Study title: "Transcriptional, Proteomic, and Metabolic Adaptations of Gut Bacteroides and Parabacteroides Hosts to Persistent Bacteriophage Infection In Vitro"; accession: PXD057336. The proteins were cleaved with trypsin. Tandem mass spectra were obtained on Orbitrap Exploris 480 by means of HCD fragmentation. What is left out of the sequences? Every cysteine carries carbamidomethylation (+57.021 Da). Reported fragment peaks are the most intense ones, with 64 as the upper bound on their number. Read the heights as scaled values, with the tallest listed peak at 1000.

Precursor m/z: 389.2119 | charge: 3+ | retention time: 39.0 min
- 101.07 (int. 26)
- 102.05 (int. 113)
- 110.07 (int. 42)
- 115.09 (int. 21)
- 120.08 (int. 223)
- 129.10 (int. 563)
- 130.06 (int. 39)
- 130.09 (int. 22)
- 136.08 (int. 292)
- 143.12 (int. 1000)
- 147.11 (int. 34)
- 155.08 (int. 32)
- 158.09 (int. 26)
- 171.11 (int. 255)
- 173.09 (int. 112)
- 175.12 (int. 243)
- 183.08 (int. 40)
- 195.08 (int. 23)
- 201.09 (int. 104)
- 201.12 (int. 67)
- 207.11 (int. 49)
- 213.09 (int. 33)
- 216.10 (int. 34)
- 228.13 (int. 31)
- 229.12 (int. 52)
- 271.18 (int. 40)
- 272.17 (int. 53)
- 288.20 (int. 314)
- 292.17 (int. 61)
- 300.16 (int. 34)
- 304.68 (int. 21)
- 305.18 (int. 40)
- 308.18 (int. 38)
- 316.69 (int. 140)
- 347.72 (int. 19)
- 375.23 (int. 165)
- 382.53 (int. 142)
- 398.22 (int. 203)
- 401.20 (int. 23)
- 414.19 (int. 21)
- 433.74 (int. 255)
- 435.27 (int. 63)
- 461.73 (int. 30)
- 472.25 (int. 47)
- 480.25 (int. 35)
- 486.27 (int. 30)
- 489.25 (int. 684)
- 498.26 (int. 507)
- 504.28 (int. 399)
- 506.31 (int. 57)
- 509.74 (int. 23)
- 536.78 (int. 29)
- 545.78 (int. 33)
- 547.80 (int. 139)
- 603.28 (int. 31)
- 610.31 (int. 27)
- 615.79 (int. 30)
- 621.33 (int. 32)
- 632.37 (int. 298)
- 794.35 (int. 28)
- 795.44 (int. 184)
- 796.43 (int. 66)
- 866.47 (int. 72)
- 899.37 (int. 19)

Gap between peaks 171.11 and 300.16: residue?
A difference of 129.05 is observed; it matches glutamate (E), residue mass 129.04.

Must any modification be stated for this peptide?
None.

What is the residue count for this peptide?
The peptide has 10 residues.

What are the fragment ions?
143.12: a2; 489.25: y8-18^2+; 498.26: y8^2+; 504.28: y4; 288.20: y2; 632.37: y5; 136.08: imm Y; 171.11: b2; 433.74: y7^2+; 175.12: y1; 398.22: y6^2+; 795.44: y6; 375.23: y3; 316.69: y5^2+; 547.80: y9^2+; 102.05: imm E; 173.09: int. EA-28; 201.09: int. EA; 866.47: y7; 201.12: int. SL; 292.17: int. YK; 229.12: int. VE; 183.08: int. EA-18; 271.18: y2-17; 308.18: y5-17^2+; 300.16: b3; 486.27: y4-18; 158.09: y1-17

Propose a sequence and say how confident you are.
* AVEAYKESLR 0.99

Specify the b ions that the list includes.
b2 and b3.

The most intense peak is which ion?
m/z 143.12 is labelled a2, which refers to the first 2 residues (AV), charge 1+, minus CO.

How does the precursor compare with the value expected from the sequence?
The error is 0.0 ppm relative to the theoretical m/z of 389.2119.

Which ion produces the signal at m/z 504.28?
m/z 504.28 is labelled y4, which refers to the last 4 residues (ESLR), charge 1+.